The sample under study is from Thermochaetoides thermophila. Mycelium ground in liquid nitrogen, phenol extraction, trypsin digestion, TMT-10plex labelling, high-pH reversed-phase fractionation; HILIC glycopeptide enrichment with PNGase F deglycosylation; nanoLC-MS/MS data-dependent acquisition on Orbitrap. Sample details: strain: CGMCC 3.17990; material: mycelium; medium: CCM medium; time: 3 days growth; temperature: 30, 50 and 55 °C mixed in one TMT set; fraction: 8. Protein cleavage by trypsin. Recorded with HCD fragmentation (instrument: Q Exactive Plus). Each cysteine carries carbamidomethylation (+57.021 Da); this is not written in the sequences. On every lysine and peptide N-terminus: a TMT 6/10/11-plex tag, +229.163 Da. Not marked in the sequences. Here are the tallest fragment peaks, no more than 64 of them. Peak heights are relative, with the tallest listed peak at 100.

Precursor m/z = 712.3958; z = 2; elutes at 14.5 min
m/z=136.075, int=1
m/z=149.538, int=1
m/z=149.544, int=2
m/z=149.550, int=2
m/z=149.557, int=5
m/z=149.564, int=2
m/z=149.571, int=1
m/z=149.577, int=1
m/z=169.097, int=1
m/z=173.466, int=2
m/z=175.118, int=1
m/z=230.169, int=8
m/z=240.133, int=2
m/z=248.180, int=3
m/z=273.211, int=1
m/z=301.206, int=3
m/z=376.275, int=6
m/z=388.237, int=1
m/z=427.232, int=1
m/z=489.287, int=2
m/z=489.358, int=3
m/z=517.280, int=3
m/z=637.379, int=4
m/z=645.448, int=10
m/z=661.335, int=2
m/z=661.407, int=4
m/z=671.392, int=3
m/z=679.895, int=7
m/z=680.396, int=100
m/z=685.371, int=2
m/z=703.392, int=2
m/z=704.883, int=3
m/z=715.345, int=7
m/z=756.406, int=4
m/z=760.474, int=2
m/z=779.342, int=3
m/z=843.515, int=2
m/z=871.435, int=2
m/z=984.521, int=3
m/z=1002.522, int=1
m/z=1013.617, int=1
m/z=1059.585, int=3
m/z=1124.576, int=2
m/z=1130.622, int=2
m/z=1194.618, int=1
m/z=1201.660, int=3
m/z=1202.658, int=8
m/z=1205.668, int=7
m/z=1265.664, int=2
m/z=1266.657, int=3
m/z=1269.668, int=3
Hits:
* ASEM[Oxidation]N[Deamidated]GVLK - highly likely
Mods: oxidation on M4 and deamidation on N5; Formula: C55[13C]8H108N12[15N]2O20S; Mass error: -1.7 ppm; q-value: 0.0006; Species: Chaetomium thermophilum; Precursor neutral mass: 1422.777 Da; Order not fixed by the main ion series: G6-V7
Interpreted peaks:
mz,ion
376.275,y1
489.358,y2
645.448,y4
760.474,y5
301.206,b1
388.237,b2
517.280,b3
779.342,b5
843.515,y6-CH4SO
1059.585,y8-CH4SO
715.345,b5-CH4SO
871.435,b7-CH4SO
984.521,b8-CH4SO
273.211,a1
489.287,a3
680.396,p-CH4SO^2
703.392,p-H2O^2
230.169,whole tag